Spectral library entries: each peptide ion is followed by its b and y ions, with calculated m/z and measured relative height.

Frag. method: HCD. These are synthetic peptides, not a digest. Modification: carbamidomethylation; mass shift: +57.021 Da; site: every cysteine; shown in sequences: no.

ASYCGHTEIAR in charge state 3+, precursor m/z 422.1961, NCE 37
589.330 | 100 y5
783.411 | 61 y7
175.119 | 43 y1
488.283 | 37 y4
363.698 | 32 y6^2+
359.240 | 32 y3
472.224 | 30 y8^2+
943.441 | 29 y8
726.389 | 26 y6
159.076 | 20 b2
246.156 | 18 y2
392.209 | 11 y7^2+
553.756 | 4 y9^2+
597.272 | 3 y10^2+
389.153 | 1 b7^2+
539.192 | 1 b5
545.735 | 1 b10^2+

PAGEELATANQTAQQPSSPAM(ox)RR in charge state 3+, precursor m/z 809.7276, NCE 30
915.947 | 100 y17^2+
1130.043 | 90 y21^2+
880.429 | 74 y16^2+
1165.561 | 57 y22^2+
972.489 | 56 y18^2+
1037.011 | 52 y19^2+
169.097 | 50 b2
355.161 | 41 b4
484.204 | 33 b5
829.905 | 32 y15^2+
226.119 | 24 b3
794.386 | 19 y14^2+
597.288 | 18 b6
1101.532 | 16 y20^2+
668.325 | 12 b7
459.235 | 10 y8^2+
769.373 | 7 b8
737.365 | 7 y13^2+
673.336 | 6 y12^2+
523.264 | 5 y9^2+
175.119 | 4 y1
840.410 | 3 b9
622.812 | 3 y11^2+
917.462 | 3 y8
587.293 | 3 y10^2+
1082.511 | 3 b11

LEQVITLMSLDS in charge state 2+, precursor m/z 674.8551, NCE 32
221.077 | 100 y2
371.193 | 86 b3
470.261 | 73 b4
243.134 | 45 b2
583.345 | 43 b5
684.393 | 39 b6
106.050 | 19 y1
421.193 | 19 y4
334.161 | 18 y3
552.233 | 16 y5

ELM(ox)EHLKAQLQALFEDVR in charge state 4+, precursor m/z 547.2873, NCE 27
665.325 | 100 y5
704.866 | 44 b12^2+
518.257 | 44 y4
274.187 | 35 y2
333.166 | 18 y5^2+
389.214 | 15 y3
761.408 | 15 b13^2+
849.446 | 15 y7
778.409 | 15 y6
605.318 | 9 b10^2+
669.348 | 6 b11^2+
470.247 | 6 b12^3+
175.119 | 5 y1
389.708 | 4 y6^2+
446.568 | 3 b11^3+
243.134 | 3 b2
769.355 | 2 b6
648.672 | 2 y16^3+
449.229 | 2 b7^2+
489.256 | 2 y8^2+
968.487 | 2 b8
1096.546 | 1 b9
656.271 | 1 b5
548.776 | 1 b9^2+

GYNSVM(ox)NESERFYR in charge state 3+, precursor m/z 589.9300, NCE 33
774.349 | 100 y12^2+
624.277 | 85 y9^2+
717.328 | 80 y11^2+
221.092 | 47 b2
673.812 | 47 y10^2+
550.760 | 40 y8^2+
175.119 | 26 y1
429.217 | 19 y6^2+
641.352 | 9 y4
335.135 | 9 b3
493.738 | 9 y7^2+
485.251 | 8 y3
321.180 | 5 y4^2+
422.167 | 5 b4
338.182 | 4 y2
385.701 | 2 y5^2+
521.235 | 1 b5
857.426 | 1 y6
986.469 | 1 y7
1100.512 | 1 y8

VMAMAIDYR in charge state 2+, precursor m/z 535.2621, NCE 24
839.408 | 100 y7
231.116 | 34 b2
637.330 | 32 y5
768.371 | 27 y6
302.153 | 22 b3
338.182 | 16 y2
566.293 | 15 y4
970.448 | 11 y8
453.209 | 7 y3
485.728 | 4 y8^2+
504.231 | 3 b5
433.194 | 3 b4
420.208 | 2 y7^2+
175.119 | 2 y1
384.689 | 1 y6^2+
617.315 | 1 b6
732.342 | 1 b7

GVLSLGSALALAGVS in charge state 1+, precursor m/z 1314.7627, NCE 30
869.509 | 100 b10
685.388 | 58 b8
798.472 | 44 b9
982.593 | 42 b11
1053.630 | 33 b12
357.213 | 21 b4